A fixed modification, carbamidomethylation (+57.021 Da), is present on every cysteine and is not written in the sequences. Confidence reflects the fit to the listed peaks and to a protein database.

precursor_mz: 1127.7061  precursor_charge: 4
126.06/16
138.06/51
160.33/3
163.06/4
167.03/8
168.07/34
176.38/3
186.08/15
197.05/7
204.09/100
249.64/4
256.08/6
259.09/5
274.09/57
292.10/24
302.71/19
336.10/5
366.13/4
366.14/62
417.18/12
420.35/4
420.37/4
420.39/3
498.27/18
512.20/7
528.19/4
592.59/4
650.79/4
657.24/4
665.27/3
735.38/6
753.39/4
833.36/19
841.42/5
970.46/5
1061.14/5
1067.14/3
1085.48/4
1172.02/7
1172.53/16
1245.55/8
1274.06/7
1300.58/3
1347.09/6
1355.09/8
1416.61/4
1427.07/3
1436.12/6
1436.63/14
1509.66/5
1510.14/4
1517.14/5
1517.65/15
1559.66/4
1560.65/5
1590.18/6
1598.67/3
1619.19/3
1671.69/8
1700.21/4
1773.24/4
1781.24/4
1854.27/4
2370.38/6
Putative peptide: RQQDAEIEDNTNGSPASEDTPEEEEEEEEEEEPAS(ph)PPER, weak, 60%; or other, weak, 40%
Observed mass: 4506.795 Da
Labelled peaks: 249.64: y4^2+; 417.18: y7^2+; 498.27: y4; 650.79: b11^2+; 665.27: y5; 735.38: y7-H3PO4; 833.36: y7; 841.42: b7; 970.46: b8; 1085.48: b9; 1300.58: b11

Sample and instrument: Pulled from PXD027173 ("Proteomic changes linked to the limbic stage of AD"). The sample analysed here came from Homo sapiens. Proteins were subjected to digestion with trypsin. Recorded with HCD fragmentation (instrument: Q Exactive HF).